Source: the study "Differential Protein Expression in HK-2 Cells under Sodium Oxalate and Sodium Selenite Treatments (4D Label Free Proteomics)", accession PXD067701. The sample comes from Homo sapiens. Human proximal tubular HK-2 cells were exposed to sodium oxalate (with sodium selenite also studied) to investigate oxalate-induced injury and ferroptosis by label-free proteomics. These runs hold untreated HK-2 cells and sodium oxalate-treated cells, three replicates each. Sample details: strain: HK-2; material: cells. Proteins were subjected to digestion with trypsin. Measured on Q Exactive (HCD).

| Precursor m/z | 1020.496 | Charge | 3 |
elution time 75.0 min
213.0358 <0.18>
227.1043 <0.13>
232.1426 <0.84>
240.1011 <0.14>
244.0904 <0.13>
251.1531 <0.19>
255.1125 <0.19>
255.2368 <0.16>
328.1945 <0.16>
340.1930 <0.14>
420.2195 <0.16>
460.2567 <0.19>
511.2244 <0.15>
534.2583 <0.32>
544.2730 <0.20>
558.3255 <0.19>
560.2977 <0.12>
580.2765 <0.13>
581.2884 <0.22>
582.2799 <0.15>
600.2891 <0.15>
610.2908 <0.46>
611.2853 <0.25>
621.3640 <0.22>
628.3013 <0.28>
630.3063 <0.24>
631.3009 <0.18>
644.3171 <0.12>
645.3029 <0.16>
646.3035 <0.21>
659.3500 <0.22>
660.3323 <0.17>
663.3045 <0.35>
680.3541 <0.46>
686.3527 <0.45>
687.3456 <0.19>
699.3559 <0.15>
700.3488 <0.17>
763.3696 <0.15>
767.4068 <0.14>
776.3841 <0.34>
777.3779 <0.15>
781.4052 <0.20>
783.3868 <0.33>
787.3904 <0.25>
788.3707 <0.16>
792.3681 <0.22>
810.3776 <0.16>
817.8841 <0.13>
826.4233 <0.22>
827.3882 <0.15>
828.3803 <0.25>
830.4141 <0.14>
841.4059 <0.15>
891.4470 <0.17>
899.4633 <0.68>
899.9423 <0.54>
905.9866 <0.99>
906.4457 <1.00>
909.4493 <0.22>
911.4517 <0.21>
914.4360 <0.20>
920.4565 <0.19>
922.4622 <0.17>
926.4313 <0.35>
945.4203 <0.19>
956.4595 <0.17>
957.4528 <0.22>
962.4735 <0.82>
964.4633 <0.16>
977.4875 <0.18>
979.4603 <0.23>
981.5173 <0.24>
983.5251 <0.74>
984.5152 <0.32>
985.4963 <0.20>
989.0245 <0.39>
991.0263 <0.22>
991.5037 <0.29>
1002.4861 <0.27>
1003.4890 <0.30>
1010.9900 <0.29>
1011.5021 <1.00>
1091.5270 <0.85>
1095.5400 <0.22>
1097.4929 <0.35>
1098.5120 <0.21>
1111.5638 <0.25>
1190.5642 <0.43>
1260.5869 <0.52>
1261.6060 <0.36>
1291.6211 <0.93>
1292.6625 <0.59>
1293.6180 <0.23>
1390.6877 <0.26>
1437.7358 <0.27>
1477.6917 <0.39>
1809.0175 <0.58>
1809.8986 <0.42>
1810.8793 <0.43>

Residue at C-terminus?
Residue: lysine (K).

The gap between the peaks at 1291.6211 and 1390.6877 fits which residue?
Taking the difference yields 99.0666, in agreement with valine (V), residue mass 99.0684.

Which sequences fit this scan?
IHQAMVTSLNEDNESVTVEWIENGDTK
How sure: 0.99

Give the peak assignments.
b2 251.1531
y5 534.2583
b5 581.2884
y11^2 646.3035
y6 663.3045
b6 680.3541
y12-NH3^2 687.3456
y7 776.3841
b7 781.4052
b17-H2O^2 926.4313
y8-NH3 945.4203
y8 962.4735
b9 981.5173
b10 1095.5400
y10 1190.5642
y11 1291.6211
y12 1390.6877
y13 1477.6917